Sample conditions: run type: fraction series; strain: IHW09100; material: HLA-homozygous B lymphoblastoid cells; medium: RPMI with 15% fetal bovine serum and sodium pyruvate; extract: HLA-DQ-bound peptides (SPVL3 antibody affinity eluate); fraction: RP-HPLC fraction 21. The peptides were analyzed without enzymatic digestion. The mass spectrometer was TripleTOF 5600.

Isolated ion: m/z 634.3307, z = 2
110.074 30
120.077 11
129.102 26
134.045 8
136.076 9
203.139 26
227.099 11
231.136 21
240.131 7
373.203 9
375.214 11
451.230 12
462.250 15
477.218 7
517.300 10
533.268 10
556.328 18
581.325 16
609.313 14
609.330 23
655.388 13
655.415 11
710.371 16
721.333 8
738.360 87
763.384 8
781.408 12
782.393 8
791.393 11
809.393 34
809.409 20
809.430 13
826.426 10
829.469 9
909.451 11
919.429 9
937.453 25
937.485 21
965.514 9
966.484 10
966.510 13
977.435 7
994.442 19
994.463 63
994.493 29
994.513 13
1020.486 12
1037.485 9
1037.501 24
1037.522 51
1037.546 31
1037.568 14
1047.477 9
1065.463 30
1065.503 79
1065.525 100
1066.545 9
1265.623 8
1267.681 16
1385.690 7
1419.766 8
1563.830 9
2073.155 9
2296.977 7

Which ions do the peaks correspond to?
ion	m/z
y2	203.14
b3	375.21
b4	462.25
b10++	533.27
a5	581.33
b5	609.31
a6	710.37
b6-NH3	721.33
b6	738.36
a7	781.41
b7-H2O	791.39
b7	809.39
a8	909.45
b8-H2O	919.43
b8	937.45
a9	966.48
b9-NH3	977.44
b9	994.46
a10	1037.52
b10	1065.50

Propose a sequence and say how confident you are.
1. RFASFEAQGALA - 0.99

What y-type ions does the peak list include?
y2.

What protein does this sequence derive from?
HLA class II histocompatibility antigen, DR alpha chain (HLA-DRA, P01903), residues 75 to 86.

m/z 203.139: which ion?
Ion y2 is the peak at m/z 203.139: the last 2 residues (LA), charge 1+.

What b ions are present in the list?
b3, b4, b5, b6, b7, b8, b9 and b10.